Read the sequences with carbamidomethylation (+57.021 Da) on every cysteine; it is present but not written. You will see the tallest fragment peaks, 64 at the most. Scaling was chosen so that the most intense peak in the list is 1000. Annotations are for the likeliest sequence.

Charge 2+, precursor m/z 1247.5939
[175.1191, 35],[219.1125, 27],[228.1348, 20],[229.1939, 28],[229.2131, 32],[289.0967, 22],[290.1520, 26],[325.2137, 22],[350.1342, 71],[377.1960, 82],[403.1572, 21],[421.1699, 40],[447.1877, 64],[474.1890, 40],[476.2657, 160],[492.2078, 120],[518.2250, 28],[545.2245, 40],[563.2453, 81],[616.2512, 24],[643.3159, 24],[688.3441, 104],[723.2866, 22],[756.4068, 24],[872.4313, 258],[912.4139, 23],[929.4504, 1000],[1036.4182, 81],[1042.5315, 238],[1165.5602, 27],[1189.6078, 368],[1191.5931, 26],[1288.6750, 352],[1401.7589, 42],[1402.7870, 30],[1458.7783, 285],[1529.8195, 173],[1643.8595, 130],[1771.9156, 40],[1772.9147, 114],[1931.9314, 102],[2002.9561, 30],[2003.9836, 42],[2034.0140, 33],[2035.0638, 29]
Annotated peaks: y1 at 175.12; y3 at 377.20; y4 at 476.27; y6 at 688.34; y8 at 872.43; y9 at 929.45; y10 at 1042.53; y11 at 1189.61; y12 at 1288.68; y13 at 1401.76; y14 at 1458.78; y15 at 1529.82; y16 at 1643.86; y17 at 1771.92; y18 at 1931.93; b3 at 350.13; b4 at 421.17; b5 at 492.21; b6 at 563.25; b10 at 1036.42; y9-17 at 912.41; y15-18^2 at 756.41; b4-18 at 403.16; FA internal at 219.11; CQ internal at 289.10; FAA internal at 290.15
Likeliest peptide: SDFAAACQNAGIVFIGPSPDVMAR, 0.99
Chemical formula: C108H168N30O34S2
Error: -1.9 ppm
Share of listed intensity explained: 85%
Organism: Caenorhabditis elegans
Measured neutral mass: 2493.173 Da
Order taken from the database: S1-F3, P17-S18, P19-D20, M22-A23

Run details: Species of origin: Caenorhabditis elegans. Conditions of this sample: material: whole animals, neuronal proteins labelled by TurboID; genotype: pan-neuronal pkc-1(A160E) gain of function; pan-neuronal TurboID; time: young adult; extract: streptavidin-enriched proteins, total peptides. The digesting enzyme was trypsin. Fragmentation: HCD; instrument: Q Exactive HF.